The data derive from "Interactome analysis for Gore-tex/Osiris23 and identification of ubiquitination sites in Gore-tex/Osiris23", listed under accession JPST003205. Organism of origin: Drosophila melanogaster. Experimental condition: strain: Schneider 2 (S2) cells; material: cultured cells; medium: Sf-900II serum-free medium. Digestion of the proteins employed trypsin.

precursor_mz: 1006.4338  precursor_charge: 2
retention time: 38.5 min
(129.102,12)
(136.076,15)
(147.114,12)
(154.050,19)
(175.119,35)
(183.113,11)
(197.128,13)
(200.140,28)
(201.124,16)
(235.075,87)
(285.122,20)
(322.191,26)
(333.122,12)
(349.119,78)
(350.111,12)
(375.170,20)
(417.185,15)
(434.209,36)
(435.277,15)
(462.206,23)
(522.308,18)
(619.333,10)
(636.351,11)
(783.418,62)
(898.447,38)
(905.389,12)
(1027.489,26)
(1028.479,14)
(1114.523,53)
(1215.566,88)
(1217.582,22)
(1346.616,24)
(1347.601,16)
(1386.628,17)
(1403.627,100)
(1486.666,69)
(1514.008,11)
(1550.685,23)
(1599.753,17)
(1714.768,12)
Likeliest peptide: SM[+15.9949]NIM[+15.9949]GMTSEDFNSIFR (high)
Elemental formula: C83H130N22O30S3 | Monoisotopic mass: 2010.8485 Da | Bonds covered: 15 of 16 | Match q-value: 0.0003 | Residues whose order the peaks leave open: S1-M2
Fragment assignments:
(129.102,12) ?
(136.076,15) ?
(147.114,12) ?
(154.050,19) ?
(175.119,35) y1
(183.113,11) internal-SI-H2O
(197.128,13) ?
(200.140,28) ?
(201.124,16) internal-SI
(235.075,87) b2
(285.122,20) b3-CH4SO
(322.191,26) y2
(333.122,12) ?
(349.119,78) b3
(350.111,12) ?
(375.170,20) internal-M[+15.9949]NI
(417.185,15) ?
(434.209,36) a4
(435.277,15) y3
(462.206,23) b4
(522.308,18) y4
(619.333,10) y5-NH3
(636.351,11) y5
(783.418,62) y6
(898.447,38) y7
(905.389,12) ?
(1027.489,26) y8
(1028.479,14) ?
(1114.523,53) y9
(1215.566,88) y10
(1217.582,22) ?
(1346.616,24) y11
(1347.601,16) ?
(1386.628,17) y12-NH3
(1403.627,100) y12
(1486.666,69) y13-CH4SO
(1514.008,11) ?
(1550.685,23) y13
(1599.753,17) y14-CH4SO
(1714.768,12) ?